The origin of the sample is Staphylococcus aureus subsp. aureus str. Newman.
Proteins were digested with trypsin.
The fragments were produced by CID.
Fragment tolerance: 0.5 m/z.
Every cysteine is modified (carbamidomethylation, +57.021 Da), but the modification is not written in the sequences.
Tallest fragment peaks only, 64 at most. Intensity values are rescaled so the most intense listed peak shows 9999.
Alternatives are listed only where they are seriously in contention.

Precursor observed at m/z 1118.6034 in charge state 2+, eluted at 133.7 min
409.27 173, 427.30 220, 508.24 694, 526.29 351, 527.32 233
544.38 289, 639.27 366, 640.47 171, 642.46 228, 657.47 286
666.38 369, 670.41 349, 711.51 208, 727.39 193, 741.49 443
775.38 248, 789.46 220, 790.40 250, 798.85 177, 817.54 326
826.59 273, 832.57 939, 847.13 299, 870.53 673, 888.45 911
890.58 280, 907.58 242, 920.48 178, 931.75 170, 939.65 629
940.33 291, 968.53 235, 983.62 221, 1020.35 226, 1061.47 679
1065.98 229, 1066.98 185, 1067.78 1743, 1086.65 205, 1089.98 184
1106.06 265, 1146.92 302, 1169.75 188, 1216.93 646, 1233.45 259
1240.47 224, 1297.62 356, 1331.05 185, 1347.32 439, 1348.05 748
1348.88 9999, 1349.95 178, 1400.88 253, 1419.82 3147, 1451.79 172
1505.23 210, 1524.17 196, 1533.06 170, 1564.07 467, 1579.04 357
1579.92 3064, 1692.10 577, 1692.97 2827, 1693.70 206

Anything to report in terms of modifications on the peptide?
Yes, the peptide carries a heavy SILAC label on K21.

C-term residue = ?
Lysine, K.

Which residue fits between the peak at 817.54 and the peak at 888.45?
Gap 70.91: alanine (A), residue mass 71.04.

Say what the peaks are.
[(409.27, "y4-NH3+"), (427.30, "b4-H2O+"), (526.29, "b5-H2O+"), (544.38, "b5+"), (657.47, "b6+"), (711.51, "y7+"), (789.46, "a7+"), (817.54, "b7+"), (826.59, "y8+"), (847.13, "y16++"), (870.53, "b8-H2O+"), (888.45, "b8+"), (939.65, "y9+"), (968.53, "b9-NH3+"), (1067.78, "y10+"), (1297.62, "b12+"), (1348.88, "y13+"), (1349.95, "y13+ isotope"), (1419.82, "y14+"), (1579.92, "y15+"), (1692.97, "y16+")]

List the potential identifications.
EVESVICAPAIQLDALTTAVK[+8.0142] (high)

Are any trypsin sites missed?
Zero missed sites.

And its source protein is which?
Triosephosphate isomerase (tpiA, A6QF83), residues 34 to 54.

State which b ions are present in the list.
b5, b6, b7, b8 and b12.